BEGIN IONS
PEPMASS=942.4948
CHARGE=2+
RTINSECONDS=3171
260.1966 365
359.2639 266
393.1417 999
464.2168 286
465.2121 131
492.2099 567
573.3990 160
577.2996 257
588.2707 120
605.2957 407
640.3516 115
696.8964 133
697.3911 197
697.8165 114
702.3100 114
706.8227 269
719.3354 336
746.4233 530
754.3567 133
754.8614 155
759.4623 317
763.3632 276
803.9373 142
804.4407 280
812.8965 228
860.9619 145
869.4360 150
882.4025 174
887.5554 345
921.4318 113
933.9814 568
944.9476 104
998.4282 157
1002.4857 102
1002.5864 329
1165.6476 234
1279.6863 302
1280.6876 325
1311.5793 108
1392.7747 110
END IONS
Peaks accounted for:
y(2) 260.1966
y(3) 359.2639
y(5) 573.3990
y(7) 759.4623
y(8) 887.5554
y(9) 1002.5864
y(10) 1165.6476
y(11) 1279.6863
y(11)++ 640.3516
y(12) 1392.7747
y(12)++ 696.8964
y(13)++ 746.4233
y(14)++ 803.9373
y(15)++ 860.9619
b(3) 393.1417
b(4) 492.2099
b(5) 605.2957
b(6) 719.3354
b(7) 882.4025
b(11) 1311.5793
b(12)++ 706.8227
b(13)++ 763.3632
b(14)++ 812.8965
b(15)++ 869.4360
b(5)-NH3 588.2707
b(6)-NH3 702.3100
b(12)-H2O++ 697.8165
b(13)-H2O++ 754.3567
a(4) 464.2168
a(5) 577.2996
p-NH3++ 933.9814
b(13)-H2O++ isotope 754.8614
y(11) isotope 1280.6876
Candidate: YNDVLNYDKGETIVIK
Confidence: 0.99
PTMs: none
Molecular formula: C85H134N20O28
Calculated mass: 1882.9676 Da
Bond coverage: 14 of 15
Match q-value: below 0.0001
Precursor neutral mass: 1882.975 Da
Order taken from the database: G10-E11

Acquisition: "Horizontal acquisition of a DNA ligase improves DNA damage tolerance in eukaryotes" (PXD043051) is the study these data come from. Sample origin: Adineta vaga. Experimental condition: material: whole animal soluble protein extract. Enzyme: trypsin. Mass spectrometer: timsTOF Pro.